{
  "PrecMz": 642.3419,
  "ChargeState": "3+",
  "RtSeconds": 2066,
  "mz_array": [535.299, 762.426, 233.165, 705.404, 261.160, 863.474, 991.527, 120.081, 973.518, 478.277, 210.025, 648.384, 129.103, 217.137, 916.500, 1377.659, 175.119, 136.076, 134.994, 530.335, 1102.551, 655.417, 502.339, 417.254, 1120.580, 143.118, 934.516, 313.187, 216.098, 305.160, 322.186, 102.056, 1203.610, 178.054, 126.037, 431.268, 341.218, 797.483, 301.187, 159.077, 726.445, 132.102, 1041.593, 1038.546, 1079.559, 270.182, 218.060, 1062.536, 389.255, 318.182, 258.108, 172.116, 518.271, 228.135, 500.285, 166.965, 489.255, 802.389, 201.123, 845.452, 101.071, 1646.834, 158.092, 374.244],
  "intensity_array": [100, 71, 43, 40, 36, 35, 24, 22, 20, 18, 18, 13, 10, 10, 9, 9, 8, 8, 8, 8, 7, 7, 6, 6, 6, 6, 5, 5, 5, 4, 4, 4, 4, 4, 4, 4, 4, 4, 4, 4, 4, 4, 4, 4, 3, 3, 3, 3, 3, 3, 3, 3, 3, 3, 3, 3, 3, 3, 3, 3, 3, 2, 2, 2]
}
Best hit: LFLGVSSTEGATGGIGGVFR (99%)
PTMs: none
Formula: C86H137N23O27
Calculated monoisotopic mass: 1924.0054 Da
Explained intensity: 69%
Bonds covered: 14 of 19
Protein: Uncharacterized protein (ACA1_145900, L8GDY5)
Residues whose order the peaks leave open: L1-F2, S6-T8, E9-G10, G17-V18
Fragment assignments: 175.119: y1+ +R, 322.186: y2+ +F, 478.277: y4+ +GV, 535.299: y5+ +G, 648.384: y6+ +I, 705.404: y7+ +G, 762.426: y8+ +G, 863.474: y9+ +T, 934.516: y10+ +A, 1120.580: y12+ +EG, 261.160: b2+ +LF, 374.244: b3+ +L, 431.268: b4+ +G, 530.335: b5+ +V, 158.092: y1-NH3+, 305.160: y2-NH3+, 518.271: y5-NH3+, 916.500: y10-H2O+, 1203.610: y13-H2O+, 233.165: a2+, 502.339: a5+, 159.077: TG internal, 216.098: TGG internal, 228.135: GGI internal, 258.108: EGA internal, 270.182: LGV internal, 318.182: FLG internal, 102.056: E immonium, 120.081: F immonium

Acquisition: Sample: Acanthamoeba castellanii str. Neff. Sample details: strain: Neff; material: purified mature cyst walls. The proteins underwent trypsin digestion.